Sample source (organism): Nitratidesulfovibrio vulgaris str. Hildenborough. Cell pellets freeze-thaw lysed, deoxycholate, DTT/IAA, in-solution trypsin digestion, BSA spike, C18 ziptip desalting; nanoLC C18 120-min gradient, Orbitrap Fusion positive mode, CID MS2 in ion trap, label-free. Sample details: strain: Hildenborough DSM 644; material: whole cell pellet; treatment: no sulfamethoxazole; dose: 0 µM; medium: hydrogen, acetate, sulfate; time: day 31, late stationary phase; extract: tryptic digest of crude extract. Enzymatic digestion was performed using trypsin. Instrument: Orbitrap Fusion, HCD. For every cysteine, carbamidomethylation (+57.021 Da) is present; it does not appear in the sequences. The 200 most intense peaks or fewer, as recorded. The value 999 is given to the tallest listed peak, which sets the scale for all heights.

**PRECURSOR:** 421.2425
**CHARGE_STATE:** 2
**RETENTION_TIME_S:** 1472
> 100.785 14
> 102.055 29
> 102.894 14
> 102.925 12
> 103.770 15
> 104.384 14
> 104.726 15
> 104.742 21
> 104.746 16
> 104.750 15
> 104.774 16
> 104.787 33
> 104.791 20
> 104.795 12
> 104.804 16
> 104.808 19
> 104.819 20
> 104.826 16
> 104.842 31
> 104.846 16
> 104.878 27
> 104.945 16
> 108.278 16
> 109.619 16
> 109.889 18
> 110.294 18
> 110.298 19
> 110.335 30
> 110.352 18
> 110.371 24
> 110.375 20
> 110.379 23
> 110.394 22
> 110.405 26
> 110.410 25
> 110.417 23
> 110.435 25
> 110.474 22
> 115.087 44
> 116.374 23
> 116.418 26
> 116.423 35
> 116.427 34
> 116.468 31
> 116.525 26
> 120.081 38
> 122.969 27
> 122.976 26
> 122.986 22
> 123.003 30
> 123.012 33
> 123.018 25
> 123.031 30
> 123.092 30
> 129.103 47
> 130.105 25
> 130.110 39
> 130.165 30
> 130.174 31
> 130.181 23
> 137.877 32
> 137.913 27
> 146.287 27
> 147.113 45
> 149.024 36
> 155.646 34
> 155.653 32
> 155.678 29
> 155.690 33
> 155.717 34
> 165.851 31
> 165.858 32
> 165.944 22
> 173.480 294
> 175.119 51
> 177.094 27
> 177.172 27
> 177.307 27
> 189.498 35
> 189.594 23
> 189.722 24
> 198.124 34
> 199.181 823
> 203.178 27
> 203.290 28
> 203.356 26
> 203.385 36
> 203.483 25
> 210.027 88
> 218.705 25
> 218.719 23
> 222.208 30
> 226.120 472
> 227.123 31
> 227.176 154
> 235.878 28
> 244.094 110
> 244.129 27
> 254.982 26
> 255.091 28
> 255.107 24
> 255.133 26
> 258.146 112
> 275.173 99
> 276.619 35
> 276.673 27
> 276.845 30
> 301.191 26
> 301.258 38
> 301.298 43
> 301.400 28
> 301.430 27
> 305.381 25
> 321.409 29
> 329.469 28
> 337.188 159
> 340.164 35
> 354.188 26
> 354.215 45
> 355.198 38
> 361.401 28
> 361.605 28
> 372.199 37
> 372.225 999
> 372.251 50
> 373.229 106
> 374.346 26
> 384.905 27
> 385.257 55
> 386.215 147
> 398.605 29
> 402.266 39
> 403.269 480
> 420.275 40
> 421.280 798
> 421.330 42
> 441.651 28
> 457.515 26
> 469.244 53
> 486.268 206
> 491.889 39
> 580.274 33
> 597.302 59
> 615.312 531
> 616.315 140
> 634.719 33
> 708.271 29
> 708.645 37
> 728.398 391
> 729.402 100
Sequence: LLENPQK (prob. 99%)
Modifications: none
Molecular formula: C37H64N10O12
Calculated mass: 840.4705 Da
Cleavages seen: 6 of 6
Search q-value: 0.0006
Precursor neutral mass: 840.470 Da
What each peak is:
mz,ion
102.055,Imm-E
129.103,y1-H2O
147.113,y1
198.124,int. PQ-CO
199.181,a2
226.120,int. PQ
227.123,int. PQ isotope
227.176,b2
244.094,int. EN
258.146,y2-NH3
275.173,y2
340.164,int. NPQ
354.215,y3-H2O
355.198,y3-NH3
372.225,y3
373.229,y3 isotope
469.244,y4-NH3
486.268,y4
597.302,y5-H2O
615.312,y5
616.315,y5 isotope
728.398,y6
729.402,y6 isotope